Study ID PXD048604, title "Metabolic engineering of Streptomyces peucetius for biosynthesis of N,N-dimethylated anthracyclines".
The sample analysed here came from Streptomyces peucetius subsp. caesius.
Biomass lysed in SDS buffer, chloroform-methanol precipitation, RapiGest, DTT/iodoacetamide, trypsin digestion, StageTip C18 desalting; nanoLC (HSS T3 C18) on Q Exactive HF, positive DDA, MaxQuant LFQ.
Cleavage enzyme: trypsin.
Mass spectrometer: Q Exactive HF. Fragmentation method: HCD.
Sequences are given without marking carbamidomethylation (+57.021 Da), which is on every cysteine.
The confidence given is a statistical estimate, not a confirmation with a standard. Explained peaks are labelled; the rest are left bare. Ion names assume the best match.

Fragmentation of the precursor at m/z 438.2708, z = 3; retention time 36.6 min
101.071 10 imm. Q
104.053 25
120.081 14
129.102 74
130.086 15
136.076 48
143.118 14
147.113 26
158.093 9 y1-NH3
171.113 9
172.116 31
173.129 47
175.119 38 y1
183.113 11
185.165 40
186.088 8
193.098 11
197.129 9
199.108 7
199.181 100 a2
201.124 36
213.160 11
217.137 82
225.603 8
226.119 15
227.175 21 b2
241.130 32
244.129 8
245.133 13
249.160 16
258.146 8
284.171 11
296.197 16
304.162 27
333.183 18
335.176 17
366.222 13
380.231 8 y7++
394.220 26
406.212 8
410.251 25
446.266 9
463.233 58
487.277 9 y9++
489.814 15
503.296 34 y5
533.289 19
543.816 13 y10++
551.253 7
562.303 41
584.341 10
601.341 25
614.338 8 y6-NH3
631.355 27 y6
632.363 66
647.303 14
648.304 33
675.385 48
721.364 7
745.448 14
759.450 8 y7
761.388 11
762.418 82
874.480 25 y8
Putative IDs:
  LILVDKQGITGR, probability 99%
Modified residues: none; Formula: C58H105N17O17; Monoisotopic mass: 1311.7874 Da; Bonds covered: 7 of 11; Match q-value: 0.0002; Neutral mass: 1311.791 Da; Stretches of unproven order: G8-G11
Probably co-isolated: MIVSLGEK, 2+, precursor 438.75. Ions: y1 147.113, b2 245.133, y4 446.266, b6 601.341, y6 632.363, y7 745.448